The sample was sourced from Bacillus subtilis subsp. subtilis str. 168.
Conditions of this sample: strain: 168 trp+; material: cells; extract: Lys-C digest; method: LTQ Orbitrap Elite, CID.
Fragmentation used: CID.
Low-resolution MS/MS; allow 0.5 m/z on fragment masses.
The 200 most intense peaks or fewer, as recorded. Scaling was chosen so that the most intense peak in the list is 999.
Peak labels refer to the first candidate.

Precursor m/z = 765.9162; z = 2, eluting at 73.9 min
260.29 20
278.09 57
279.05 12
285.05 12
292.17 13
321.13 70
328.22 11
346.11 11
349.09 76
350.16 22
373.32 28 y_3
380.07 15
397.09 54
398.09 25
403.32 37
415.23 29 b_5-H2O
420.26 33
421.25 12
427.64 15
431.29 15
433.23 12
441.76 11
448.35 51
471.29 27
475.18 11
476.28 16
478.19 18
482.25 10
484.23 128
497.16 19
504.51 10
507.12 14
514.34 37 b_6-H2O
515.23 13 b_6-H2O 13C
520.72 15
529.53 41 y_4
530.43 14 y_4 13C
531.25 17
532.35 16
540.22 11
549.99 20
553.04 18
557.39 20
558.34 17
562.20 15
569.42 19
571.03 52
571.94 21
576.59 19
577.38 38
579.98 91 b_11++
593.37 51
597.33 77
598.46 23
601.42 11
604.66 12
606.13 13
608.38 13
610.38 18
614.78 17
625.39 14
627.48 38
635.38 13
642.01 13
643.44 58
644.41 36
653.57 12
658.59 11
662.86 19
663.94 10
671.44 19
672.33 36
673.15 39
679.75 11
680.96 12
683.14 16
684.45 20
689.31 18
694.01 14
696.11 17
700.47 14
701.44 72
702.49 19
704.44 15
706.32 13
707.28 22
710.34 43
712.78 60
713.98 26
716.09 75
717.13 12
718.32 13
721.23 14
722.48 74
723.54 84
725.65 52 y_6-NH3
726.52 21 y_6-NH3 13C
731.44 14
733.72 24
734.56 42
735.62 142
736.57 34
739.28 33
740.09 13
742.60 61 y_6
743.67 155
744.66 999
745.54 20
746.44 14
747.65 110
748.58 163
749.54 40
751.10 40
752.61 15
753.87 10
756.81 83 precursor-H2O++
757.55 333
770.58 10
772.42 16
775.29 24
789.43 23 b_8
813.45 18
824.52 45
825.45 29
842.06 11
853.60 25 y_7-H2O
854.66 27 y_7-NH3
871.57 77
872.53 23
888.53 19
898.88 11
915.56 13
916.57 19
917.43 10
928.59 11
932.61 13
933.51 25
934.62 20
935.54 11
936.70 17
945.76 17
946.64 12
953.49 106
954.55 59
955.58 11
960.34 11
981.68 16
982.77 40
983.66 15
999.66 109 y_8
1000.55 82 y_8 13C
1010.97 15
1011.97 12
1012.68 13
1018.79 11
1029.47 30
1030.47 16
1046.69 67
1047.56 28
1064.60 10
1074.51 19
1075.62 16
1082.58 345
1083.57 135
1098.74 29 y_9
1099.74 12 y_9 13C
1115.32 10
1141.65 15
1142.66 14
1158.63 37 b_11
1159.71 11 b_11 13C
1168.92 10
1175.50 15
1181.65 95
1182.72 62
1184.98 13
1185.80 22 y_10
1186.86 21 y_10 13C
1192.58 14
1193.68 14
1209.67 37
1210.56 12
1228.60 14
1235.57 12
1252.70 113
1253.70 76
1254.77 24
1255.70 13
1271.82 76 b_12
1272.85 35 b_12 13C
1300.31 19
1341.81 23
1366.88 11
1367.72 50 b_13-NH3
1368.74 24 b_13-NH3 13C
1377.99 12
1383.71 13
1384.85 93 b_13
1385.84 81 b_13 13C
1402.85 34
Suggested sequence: (carb)-GSGTSVQEVNRLLK [high, 90%]
Intensity explained: 16% | Bonds covered: 8 of 13 | Taxon: Bacillus subtilis | Order taken from the database: G1-T4, Q7-E8, V9-N10